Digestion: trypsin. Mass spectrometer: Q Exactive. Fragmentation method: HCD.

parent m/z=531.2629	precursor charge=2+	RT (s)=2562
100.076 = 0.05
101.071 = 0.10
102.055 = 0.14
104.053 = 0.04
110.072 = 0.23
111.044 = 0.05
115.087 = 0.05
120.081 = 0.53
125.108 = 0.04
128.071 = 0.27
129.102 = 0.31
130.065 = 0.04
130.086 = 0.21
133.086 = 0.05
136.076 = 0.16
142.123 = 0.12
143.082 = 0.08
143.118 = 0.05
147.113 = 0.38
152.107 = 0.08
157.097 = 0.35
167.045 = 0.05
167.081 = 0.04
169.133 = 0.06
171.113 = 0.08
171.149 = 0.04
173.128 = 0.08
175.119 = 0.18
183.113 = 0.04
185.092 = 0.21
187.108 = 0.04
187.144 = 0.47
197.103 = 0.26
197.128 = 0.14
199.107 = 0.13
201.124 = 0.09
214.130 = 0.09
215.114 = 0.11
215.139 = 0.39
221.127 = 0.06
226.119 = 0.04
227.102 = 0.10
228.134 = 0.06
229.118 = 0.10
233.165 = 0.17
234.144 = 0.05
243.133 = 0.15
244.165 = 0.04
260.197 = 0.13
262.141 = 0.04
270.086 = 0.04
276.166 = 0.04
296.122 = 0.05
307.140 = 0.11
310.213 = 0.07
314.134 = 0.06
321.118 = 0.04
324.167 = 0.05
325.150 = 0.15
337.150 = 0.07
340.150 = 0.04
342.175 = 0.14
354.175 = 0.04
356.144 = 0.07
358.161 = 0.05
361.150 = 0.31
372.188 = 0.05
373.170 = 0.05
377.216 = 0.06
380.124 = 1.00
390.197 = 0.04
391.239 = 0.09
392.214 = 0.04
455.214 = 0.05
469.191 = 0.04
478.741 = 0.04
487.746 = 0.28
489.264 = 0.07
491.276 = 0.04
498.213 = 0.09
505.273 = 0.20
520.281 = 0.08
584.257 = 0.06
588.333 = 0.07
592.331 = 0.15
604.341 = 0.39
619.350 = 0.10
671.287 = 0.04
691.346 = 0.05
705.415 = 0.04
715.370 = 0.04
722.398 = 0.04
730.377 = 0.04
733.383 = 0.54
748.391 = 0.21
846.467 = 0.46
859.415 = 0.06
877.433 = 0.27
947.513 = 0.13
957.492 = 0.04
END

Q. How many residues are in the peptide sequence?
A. 9 amino acid residues.

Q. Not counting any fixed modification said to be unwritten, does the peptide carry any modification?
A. The answer is no.

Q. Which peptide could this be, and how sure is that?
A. SPEEVEMLK
How sure: 99%
Other candidates: none

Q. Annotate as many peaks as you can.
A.
102.055  imm(E)
104.053  imm(M)
129.102  y1-H2O
130.086  y1-NH3
147.113  y1
157.097  a2
167.081  b2-H2O
185.092  b2
260.197  y2
296.122  b3-H2O
314.134  b3
340.150  int(EEV-H2O)
356.144  int(PEE)
358.161  int(EEV)
391.239  y3
455.214  int(PEEV)
478.741  y8-H2O++
487.746  y8++
520.281  y4
584.257  int(PEEVE)
619.350  y5
671.287  b6
730.377  y6-H2O
748.391  y6
859.415  y7-H2O
877.433  y7

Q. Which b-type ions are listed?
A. b2, b3 and b6.

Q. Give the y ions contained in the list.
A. y1, y2, y3, y4, y5, y6, y7 and y8.